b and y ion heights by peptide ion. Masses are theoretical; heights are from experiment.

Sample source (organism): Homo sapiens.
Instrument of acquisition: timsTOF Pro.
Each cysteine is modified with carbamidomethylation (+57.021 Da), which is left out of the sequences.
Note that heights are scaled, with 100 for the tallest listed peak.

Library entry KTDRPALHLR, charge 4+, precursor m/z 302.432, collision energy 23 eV
288.203 : 80 = y2
425.262 : 71 = y3
489.286 : 25 = y8++
538.346 : 100 = y4
609.383 : 45 = y5
706.436 : 64 = y6

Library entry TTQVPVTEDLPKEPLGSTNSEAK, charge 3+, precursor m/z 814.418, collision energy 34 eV
331.161 : 62 = b3
430.230 : 42 = b4
502.256 : 28 = y10++
527.282 : 38 = b5
649.315 : 9 = y6
679.352 : 47 = y13++
735.894 : 28 = y14++
793.369 : 22 = y8
908.452 : 39 = y17++
1003.505 : 30 = y10
1004.515 : 16 = b19++
1006.513 : 100 = y19++
1056.047 : 16 = y20++
1120.076 : 17 = y21++

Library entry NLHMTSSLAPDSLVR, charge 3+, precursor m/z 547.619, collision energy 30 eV
343.695 : 32 = y6++
365.193 : 29 = b3
442.718 : 25 = b8++
474.303 : 60 = y4
496.234 : 27 = b4
589.330 : 53 = y5
597.281 : 23 = b5
684.313 : 32 = b6
686.383 : 100 = y6
757.420 : 49 = y7
771.345 : 33 = b7
870.504 : 8 = y8
957.536 : 30 = y9

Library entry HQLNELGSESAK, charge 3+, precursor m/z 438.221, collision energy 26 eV
266.125 : 80 = b2
379.209 : 92 = b3
493.252 : 77 = b4
578.278 : 100 = y6
622.294 : 90 = b5

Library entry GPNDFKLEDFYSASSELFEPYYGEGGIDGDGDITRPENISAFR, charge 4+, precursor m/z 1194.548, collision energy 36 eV
480.257 : 52 = y4
652.359 : 59 = y11++
659.315 : 34 = b6
707.320 : 31 = b12++
738.384 : 58 = y13++
742.838 : 69 = b13++
824.408 : 54 = y15++
829.870 : 77 = b15++
881.921 : 66 = y16++
894.392 : 61 = b16++
901.441 : 9 = b8
933.479 : 44 = y8
950.934 : 43 = b17++
966.974 : 64 = y18++
995.485 : 28 = y19++
1024.468 : 58 = b18++
1088.517 : 46 = y21++
1088.989 : 100 = b19++
1170.049 : 48 = y22++
1300.107 : 29 = y24++
1300.579 : 68 = b22++
1364.628 : 52 = y25++
1438.162 : 44 = y26++
1602.741 : 46 = y29++